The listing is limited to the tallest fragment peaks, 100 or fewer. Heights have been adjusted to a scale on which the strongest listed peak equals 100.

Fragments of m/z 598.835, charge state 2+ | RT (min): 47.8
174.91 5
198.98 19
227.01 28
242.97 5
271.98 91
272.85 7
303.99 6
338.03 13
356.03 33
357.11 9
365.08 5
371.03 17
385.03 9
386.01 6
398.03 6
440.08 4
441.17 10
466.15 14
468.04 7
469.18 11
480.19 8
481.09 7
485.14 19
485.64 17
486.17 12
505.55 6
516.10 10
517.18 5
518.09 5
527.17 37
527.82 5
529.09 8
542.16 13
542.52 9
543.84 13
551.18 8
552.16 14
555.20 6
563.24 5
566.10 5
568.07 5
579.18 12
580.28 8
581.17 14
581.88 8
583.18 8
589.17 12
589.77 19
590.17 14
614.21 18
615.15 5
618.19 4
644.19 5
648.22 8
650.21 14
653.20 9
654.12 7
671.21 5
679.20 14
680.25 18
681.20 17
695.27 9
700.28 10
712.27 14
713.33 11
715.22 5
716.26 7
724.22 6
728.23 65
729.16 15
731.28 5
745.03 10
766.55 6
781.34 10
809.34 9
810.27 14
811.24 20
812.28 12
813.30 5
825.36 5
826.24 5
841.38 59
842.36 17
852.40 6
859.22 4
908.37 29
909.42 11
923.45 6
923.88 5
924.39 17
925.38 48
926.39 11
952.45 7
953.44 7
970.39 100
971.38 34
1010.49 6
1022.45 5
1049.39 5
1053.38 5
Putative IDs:
1. IIEINENVPR - uncertain
2. ILEINENVPR - uncertain
The sequence fits with Ile and with Leu.
Fragment annotation under the best match: 174.91 -> y1 | 198.98 -> a2 | 227.01 -> b2 | 271.98 -> y2 | 338.03 -> b3-H2O | 356.03 -> b3 | 357.11 -> b3 isotope | 371.03 -> y3 | 441.17 -> a4 | 469.18 -> b4 | 485.14 -> y4 | 485.64 -> y8++ | 542.16 -> y9++ | 555.20 -> a5 | 583.18 -> b5 | 589.77 -> prec-H2O++ | 614.21 -> y5 | 615.15 -> y5 isotope | 695.27 -> b6-NH3 | 712.27 -> b6 | 728.23 -> y6 | 729.16 -> y6 isotope | 809.34 -> b7-NH3 | 841.38 -> y7 | 842.36 -> y7 isotope | 908.37 -> b8-NH3 | 909.42 -> b8-NH3 isotope | 925.38 -> b8 | 926.39 -> b8 isotope | 952.45 -> y8-H2O | 953.44 -> y8-NH3 | 970.39 -> y8 | 971.38 -> y8 isotope | 1022.45 -> b9

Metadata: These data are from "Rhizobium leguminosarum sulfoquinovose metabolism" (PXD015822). The origin of the sample is Rhizobium cf. leguminosarum. The sample: material: whole cell lysate; treatment: sulfoquinovose. The digesting enzyme was trypsin. Spectra were acquired by CID fragmentation; the instrument was LTQ Orbitrap Elite. Low-resolution MS/MS; allow 0.5 m/z on fragment masses.